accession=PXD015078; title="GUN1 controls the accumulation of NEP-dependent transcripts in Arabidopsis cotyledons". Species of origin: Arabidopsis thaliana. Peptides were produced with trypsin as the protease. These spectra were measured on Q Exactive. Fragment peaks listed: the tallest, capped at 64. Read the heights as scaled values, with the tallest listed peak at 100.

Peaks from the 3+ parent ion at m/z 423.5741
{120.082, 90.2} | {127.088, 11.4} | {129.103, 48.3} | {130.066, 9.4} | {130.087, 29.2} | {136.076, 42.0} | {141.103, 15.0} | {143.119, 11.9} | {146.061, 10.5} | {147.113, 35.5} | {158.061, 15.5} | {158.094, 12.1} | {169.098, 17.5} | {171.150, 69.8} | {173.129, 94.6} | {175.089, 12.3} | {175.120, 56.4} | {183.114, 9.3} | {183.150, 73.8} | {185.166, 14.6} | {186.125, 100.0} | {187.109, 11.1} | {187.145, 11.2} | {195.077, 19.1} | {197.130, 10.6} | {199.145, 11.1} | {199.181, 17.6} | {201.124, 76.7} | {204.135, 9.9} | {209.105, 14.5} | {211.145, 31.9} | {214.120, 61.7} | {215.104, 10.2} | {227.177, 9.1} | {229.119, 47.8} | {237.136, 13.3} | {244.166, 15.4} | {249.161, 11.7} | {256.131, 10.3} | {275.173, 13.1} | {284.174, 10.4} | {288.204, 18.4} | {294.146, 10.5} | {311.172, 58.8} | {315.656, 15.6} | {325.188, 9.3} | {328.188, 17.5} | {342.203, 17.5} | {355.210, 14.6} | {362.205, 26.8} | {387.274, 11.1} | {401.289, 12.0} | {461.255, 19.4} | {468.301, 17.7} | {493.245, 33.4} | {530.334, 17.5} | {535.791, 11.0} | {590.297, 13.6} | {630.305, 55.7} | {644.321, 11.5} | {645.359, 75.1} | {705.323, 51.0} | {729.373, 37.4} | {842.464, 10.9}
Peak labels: a2 171.150, b2 199.145, y2 275.173, y5(2+) 315.656, y3 362.205, y4 493.245, y9(2+) 535.791, y5 630.305, y6 729.373, y7 842.464
What it could be:
  VVDLIVHMSK(cam)A | likely, 75%
Measured neutral mass: 1267.700 Da